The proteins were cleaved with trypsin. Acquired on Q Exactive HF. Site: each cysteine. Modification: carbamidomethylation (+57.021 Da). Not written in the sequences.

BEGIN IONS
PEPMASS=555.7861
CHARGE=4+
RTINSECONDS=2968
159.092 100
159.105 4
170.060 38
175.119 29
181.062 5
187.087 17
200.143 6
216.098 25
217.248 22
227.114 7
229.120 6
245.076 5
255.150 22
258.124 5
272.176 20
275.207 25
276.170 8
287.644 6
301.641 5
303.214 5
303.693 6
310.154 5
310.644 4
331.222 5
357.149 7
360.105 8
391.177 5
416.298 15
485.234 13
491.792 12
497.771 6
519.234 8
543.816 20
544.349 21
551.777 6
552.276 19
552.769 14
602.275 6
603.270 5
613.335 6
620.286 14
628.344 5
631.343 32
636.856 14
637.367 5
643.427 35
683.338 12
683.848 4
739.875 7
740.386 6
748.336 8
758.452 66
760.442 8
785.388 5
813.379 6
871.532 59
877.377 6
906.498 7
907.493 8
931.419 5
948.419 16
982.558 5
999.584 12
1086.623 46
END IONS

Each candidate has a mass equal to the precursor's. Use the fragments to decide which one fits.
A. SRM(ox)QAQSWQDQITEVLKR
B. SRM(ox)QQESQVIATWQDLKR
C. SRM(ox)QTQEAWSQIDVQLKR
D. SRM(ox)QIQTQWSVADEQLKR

Chosen: C (SRM(ox)QTQEAWSQIDVQLKR). The number of matched b and y ions is 5 for A, 5 for B, 18 for C and 6 for D.

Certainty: very strong, 99%
Peak assignments: [(175.119, "y1 +R"), (303.214, "y2 +K"), (416.298, "y3 +L"), (544.349, "y4 +Q"), (643.427, "y5 +V"), (758.452, "y6 +D"), (871.532, "y7 +I"), (999.584, "y8 +Q"), (1086.623, "y9 +S"), (543.816, "y9++"), (636.856, "y10++ +W"), (391.177, "b3 +SRM(ox)"), (519.234, "b4 +Q"), (620.286, "b5 +T"), (310.644, "b5++"), (748.336, "b6 +Q"), (877.377, "b7 +E"), (948.419, "b8 +A"), (200.143, "y3-NH3++"), (982.558, "y8-NH3"), (491.792, "y8-NH3++"), (628.344, "y10-NH3++"), (227.114, "b2-NH3"), (187.087, "b3-H2O++"), (602.275, "b5-H2O"), (301.641, "b5-H2O++"), (813.379, "b7-CH4SO"), (216.098, "internal SQ"), (229.120, "internal ID"), (258.124, "internal AW"), (159.092, "immonium W")]